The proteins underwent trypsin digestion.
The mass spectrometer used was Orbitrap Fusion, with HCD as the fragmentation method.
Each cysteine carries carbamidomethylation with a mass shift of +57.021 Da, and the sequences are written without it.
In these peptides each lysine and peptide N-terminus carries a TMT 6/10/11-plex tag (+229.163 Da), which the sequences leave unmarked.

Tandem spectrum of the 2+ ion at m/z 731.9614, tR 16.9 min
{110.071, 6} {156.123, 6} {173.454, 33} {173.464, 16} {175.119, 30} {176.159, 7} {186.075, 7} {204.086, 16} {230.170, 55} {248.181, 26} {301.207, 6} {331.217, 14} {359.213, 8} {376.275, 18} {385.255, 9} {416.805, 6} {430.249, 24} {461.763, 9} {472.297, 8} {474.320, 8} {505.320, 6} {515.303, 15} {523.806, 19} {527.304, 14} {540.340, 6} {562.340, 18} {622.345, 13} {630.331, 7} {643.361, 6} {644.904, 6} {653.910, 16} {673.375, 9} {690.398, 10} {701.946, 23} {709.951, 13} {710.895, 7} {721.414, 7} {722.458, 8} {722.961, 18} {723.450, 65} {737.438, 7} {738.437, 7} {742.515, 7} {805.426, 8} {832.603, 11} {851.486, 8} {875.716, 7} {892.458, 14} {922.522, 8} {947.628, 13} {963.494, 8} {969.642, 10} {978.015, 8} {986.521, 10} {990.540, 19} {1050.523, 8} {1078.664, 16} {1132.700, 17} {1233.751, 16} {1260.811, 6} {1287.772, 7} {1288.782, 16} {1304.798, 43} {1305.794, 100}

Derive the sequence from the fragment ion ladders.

Precursor: m/z 731.9614; charge: 2+; neutral mass: 1461.908 Da.

y series (read from the C-terminus; start 19.018, water plus a proton):
y1 175.119: +156.101 = R
y3 385.255: +210.136 = tentatively L/I + P, order unknown
y4 742.515: +357.260 = K(+229.16)
y6 969.642: +227.127 = tentatively A + R, or L/I + N, or Q + V, order unknown
y7 1132.700: +163.058 = Y
Remaining mass between the last y ion and MH+: 330.22 = T with the terminal +229.16

The b ladder begins at 1.007 (a proton) and is read from the N-terminus:
b1 331.217: +330.210 = T with the terminal +229.16
b3 622.345: +291.128 = tentatively Q + Y, order unknown
b4 721.414: +99.069 = V
b5 1078.664: +357.250 = K(+229.16)
Step from the final b ion to the whole peptide (MH+ - H2O): 366.24 = a stretch that the mass alone does not identify

Given the precursor mass, the b ion at 622.345 and the y ion at 969.642 break bonds that are 128.06 apart: Q

Combined: TYQVK<210.136>R. These steps give only the mass of each gap.

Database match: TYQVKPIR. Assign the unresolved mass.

210.136 = PI (calculated 210.137)
The peptide's calculated mass is 1461.907 Da.

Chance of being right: 0.99
Explained peaks: y1 = 175.119, intact tag = 230.170, b1 = 331.217, y3 = 385.255, b3 = 622.345, b7(2+) = 644.904, b4 = 721.414, prec-H2O(2+) = 722.961, prec-NH3(2+) = 723.450, y4 = 742.515, y6 = 969.642, b5 = 1078.664, y7 = 1132.700